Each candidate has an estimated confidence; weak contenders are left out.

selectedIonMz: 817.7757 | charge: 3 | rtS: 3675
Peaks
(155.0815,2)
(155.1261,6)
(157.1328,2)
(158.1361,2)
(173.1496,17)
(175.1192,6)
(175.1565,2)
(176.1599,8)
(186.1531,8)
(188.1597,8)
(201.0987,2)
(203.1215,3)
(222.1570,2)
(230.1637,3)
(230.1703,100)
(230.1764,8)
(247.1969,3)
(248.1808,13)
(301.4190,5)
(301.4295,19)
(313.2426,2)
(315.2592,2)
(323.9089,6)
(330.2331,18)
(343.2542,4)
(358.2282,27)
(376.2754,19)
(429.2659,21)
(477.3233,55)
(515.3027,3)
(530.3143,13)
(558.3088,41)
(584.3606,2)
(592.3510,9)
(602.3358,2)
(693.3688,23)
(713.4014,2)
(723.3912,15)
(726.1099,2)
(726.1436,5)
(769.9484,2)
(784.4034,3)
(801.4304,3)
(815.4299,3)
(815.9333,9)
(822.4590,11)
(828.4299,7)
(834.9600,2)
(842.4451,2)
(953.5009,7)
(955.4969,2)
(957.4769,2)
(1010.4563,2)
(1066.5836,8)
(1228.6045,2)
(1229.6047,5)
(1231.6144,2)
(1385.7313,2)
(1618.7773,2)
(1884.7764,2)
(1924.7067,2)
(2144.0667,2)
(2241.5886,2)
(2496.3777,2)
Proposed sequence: (+229.16)-QAEPEK(+229.16)EDIMVMDTK(+229.16) (99%)
Backbone bonds with an ion: 11 of 14
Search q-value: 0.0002
From protein: Inositol 1,4,5-trisphosphate-gated calcium channel ITPR1 (Itpr1, P11881)
Protein positions: 957-971
Observed mass: 2450.305 Da
Residues whose order the peaks leave open: P4-E5, K6-D8
Assigned peaks: [(376.28, "y1 +K(+229.16)"), (477.32, "y2 +T"), (592.35, "y3 +D"), (723.39, "y4 +M"), (822.46, "y5 +V"), (953.50, "y6 +M"), (1066.58, "y7 +I"), (358.23, "b1 +(+229.16)-Q"), (429.27, "b2 +A"), (558.31, "b3 +E"), (784.40, "b5 +PE"), (1385.73, "b8 +K(+229.16)ED"), (693.37, "b8(2+)"), (815.43, "b10(2+) +IM"), (330.23, "a1"), (530.31, "a3"), (584.36, "internal PEK(+229.16)"), (602.34, "internal K(+229.16)ED"), (713.40, "internal EPEK(+229.16)"), (828.43, "internal PEK(+229.16)ED"), (230.17, "whole tag")]

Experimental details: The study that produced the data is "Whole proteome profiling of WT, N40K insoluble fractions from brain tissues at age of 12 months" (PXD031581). Sample origin: Mus musculus. Hippocampus extracted with RIPA; insoluble pellet in 8 M urea/2% SDS, in-gel digestion, TMT labeling, basic pH RP-HPLC into 80 fractions, 2.5 h C18 nanoLC gradient, Q Exactive HF data-dependent MS/MS. The sample: run type: fraction series; material: hippocampus; time: 12 months of age; extract: RIPA-insoluble fraction (8 M urea, 2% SDS); tmt mix: wild type and N40K transgenic; fraction: 30. Cleaved with trypsin. Which instrument and fragmentation? Q Exactive HF and HCD.